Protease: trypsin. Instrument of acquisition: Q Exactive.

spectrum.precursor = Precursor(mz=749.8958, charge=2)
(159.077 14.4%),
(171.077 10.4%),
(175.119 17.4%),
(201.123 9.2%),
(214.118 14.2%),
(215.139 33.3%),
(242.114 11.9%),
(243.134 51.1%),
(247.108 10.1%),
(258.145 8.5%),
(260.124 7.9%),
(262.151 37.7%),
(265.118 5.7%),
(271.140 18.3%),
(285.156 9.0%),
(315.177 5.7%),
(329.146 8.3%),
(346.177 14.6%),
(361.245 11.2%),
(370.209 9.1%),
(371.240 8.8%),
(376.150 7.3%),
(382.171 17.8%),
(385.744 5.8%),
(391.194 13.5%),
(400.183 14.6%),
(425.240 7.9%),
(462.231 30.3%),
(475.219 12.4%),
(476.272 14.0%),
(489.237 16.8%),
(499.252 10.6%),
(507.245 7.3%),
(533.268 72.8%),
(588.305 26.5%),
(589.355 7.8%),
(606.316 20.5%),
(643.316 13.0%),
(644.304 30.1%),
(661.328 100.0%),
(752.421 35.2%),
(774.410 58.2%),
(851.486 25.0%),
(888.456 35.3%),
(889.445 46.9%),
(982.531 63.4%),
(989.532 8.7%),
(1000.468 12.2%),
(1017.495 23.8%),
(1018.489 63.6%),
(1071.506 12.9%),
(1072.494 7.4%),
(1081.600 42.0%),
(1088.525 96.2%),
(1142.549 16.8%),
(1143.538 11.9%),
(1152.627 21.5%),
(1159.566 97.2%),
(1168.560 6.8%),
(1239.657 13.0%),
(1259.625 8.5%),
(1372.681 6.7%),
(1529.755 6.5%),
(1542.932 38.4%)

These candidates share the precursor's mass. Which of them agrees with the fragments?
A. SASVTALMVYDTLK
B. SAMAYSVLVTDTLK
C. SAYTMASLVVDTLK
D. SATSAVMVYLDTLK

Option D, SATSAVMVYLDTLK.

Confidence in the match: almost certain
Marked peaks:
- y3, 361.245
- y4, 476.272
- y5, 589.355
- y6, 752.421
- y7, 851.486
- y8, 982.531
- y9, 1081.600
- y10, 1152.627
- y11, 1239.657
- b2, 159.077
- b3, 260.124
- b3-H2O, 242.114
- b4-H2O, 329.146
- b5-H2O, 400.183
- b6-H2O, 499.252
Likely interfering peptide: LEYTVIGVNVAAENLQAAESR (3+, m/z 749.73): y1 175.119, b2 243.134, y2 262.151, y3 391.194, y4 462.231, b4 507.245, y5 533.268, b5 606.316, y6 661.328, y7 774.410, y8 888.456, b9 989.532, y9 1017.495, y11 1159.566, y13 1372.681